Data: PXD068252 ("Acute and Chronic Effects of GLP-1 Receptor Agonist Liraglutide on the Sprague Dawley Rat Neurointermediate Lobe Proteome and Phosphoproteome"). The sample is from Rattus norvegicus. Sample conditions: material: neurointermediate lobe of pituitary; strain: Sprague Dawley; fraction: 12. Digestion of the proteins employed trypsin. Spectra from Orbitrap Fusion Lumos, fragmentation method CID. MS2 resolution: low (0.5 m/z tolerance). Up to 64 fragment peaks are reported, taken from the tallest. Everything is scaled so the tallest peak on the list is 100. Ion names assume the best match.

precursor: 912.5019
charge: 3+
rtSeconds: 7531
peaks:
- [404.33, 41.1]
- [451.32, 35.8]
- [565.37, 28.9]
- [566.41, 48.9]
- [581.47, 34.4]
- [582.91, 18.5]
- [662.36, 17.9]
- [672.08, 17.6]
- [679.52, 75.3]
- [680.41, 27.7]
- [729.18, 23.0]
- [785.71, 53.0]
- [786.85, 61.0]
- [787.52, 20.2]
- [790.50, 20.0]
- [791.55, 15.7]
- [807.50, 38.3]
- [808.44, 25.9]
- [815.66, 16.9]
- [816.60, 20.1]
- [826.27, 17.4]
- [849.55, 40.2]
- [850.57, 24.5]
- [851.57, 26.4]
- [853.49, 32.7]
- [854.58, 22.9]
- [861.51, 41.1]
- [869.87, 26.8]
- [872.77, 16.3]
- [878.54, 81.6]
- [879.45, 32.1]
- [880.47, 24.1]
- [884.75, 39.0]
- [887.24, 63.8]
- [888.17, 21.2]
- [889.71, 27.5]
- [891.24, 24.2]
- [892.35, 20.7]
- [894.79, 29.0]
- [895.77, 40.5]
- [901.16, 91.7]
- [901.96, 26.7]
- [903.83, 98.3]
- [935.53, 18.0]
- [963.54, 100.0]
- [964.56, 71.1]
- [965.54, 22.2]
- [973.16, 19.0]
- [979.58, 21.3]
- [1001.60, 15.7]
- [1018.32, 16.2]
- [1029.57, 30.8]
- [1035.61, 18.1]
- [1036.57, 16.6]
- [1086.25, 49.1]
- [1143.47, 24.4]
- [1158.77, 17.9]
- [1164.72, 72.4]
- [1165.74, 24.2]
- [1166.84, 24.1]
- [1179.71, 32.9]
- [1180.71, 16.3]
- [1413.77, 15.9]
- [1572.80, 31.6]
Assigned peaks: y1 +K(+304.21) 451.32; y2 +N 565.37; y3 +N 679.52; y4 +Q 807.50; y6 +DL 1035.61; y13++ 887.24; b1 +(+304.21)-V 404.33; b4 +PWE 816.60; b5 +F 963.54; b16++ 1086.25; b17++ +N 1143.47; y3-NH3 662.36; b11-H2O++ 785.71; a5 935.53; y3 iso1 680.41; y4 iso1 808.44; b5 iso1 964.56
Best hit: (+304.21)-VPWEFPPDTTLLDLQNNK(+304.21)
Estimated confidence: 90%
Modified residues: a TMTpro tag on the N-terminus and a TMTpro tag on K18
Bonds covered: 8 of 17
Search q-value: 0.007
From protein: Decorin (Dcn, Q01129)
Position in protein: 70-87
Organism: Rattus norvegicus
Neutral mass: 2734.484 Da
Order not shown by the fragments: P2-E4, P6-L12, D13-L14